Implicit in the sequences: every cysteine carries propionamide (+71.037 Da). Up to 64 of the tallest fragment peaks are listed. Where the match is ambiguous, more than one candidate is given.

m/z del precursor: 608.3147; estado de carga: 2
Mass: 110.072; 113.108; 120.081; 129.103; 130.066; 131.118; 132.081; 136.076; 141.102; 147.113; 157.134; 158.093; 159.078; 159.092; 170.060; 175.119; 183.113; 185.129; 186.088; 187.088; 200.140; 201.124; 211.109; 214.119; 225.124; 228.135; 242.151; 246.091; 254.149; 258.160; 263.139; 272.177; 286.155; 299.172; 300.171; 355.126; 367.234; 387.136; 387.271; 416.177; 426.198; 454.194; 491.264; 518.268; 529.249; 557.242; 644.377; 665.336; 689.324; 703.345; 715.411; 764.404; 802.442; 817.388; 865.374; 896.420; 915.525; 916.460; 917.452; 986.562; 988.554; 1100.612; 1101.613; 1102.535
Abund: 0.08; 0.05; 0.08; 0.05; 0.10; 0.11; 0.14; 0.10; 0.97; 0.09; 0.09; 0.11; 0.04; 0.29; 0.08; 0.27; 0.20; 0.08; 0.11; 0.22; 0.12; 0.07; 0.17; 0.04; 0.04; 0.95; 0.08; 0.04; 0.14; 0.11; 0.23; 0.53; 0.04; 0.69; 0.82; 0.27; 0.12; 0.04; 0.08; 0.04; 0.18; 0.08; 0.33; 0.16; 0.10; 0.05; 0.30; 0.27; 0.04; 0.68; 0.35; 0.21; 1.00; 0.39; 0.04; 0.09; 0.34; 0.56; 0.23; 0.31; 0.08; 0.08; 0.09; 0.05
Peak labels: 147.11 [y1], 491.26 [y4], 703.35 [y6], 817.39 [y7], 916.46 [y8], 1102.54 [y9], 300.17 [b2], 129.10 [y1-18], 272.18 [a2], 387.14 [internal-PDC], 426.20 [internal-VNPD], 557.24 [internal-PDCGL], 159.09 [W immonium]
Best candidate: LWVNPDCGLK
P(correct): 99%
Competing matches: -
Mods: only the fixed ones
Chemical formula: C55H86N14O15S
Mass error: +2.5 ppm
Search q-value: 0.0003
Observed mass: 1214.615 Da
Order taken from the database: P5-D6, C7-L9
Another precursor seems to contribute: LNALSAGAEIVR (2+, m/z 607.35): 175.12 [y1], 228.14 [b2], 299.17 [b3], 387.27 [y3], 644.38 [y6], 715.41 [y7], 802.44 [y8], 915.53 [y9], 986.56 [y10], 1100.61 [y11]

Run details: The protein sample was treated with trypsin for digestion. Mass spectrometer used: Q Exactive.